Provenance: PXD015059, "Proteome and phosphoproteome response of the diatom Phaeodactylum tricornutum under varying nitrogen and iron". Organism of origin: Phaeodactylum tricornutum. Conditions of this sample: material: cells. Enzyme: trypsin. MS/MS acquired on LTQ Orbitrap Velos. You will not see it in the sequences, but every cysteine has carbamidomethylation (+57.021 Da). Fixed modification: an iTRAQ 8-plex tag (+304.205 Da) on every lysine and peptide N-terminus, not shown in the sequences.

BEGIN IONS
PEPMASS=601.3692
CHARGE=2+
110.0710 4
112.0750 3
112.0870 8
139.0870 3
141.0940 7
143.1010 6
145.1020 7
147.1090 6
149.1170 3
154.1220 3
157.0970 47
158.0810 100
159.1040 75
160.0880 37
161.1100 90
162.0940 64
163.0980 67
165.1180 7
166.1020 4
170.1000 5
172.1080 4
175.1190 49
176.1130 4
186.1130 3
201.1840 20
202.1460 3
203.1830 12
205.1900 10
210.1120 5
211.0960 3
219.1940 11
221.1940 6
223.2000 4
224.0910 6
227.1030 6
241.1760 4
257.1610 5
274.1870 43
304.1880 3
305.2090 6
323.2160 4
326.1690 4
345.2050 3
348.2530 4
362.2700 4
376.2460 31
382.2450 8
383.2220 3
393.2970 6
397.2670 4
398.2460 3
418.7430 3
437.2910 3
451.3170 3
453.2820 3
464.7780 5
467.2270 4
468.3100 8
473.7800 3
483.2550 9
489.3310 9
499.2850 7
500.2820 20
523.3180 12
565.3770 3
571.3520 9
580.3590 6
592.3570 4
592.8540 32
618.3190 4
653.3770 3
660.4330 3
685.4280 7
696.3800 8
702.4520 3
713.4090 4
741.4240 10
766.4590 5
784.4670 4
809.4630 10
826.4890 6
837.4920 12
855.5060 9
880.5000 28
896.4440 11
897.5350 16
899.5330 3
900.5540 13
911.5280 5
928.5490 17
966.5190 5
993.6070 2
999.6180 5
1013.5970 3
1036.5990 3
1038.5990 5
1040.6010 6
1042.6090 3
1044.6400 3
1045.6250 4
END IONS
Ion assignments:
112.09  imm R-NH3
175.12  y1
257.16  y2-NH3
274.19  y2
326.17  internal-PEV
348.25  a1
376.25  b1
464.78  b6^2
483.26  y4-NH3
489.33  b2
500.28  y4
592.36  prec-H2O^2
592.85  prec-NH3^2
685.43  b4-NH3
696.38  y6-NH3
702.45  b4
713.41  y6
809.46  y7-NH3
826.49  y7
900.55  a6
911.53  b6-NH3
928.55  b6
Likeliest peptide: AIGRPEVR
Confidence: 95%
PTMs: only the fixed ones
Chemical formula: C45[13C]7H92N17[15N]O14
Calculated mass: 1200.7246 Da
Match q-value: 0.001
Protein: NAD-dependent epimerase/dehydratase domain-containing protein (PTTT1_LOCUS55509, A0A8J9XAW4)
Protein positions: 309-316
Measured neutral mass: 1200.724 Da
Residues the ladder does not order: G3-R4, P5-E6